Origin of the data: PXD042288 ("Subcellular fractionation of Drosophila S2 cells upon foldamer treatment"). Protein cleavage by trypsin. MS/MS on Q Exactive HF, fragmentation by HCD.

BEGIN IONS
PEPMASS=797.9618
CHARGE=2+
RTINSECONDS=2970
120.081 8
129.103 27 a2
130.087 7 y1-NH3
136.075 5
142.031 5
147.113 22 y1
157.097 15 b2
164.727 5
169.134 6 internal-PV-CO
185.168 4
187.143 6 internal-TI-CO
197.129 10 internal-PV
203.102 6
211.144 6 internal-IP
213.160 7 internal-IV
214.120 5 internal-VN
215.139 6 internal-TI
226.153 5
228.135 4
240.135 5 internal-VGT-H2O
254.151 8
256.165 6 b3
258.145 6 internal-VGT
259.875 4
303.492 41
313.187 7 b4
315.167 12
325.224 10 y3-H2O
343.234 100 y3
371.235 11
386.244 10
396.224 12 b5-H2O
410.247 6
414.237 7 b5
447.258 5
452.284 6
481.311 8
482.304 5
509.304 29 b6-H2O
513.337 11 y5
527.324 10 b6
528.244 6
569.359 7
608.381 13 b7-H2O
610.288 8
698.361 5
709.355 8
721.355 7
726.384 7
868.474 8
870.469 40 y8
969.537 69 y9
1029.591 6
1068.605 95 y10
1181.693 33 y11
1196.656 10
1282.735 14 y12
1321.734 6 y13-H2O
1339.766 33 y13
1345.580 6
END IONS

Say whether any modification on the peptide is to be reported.
No.

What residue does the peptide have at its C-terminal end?
Lysine [K].

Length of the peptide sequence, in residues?
The peptide is 16 residues long.

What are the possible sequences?
GVVGTIVVNNEGIPVK
Est. probability: 0.99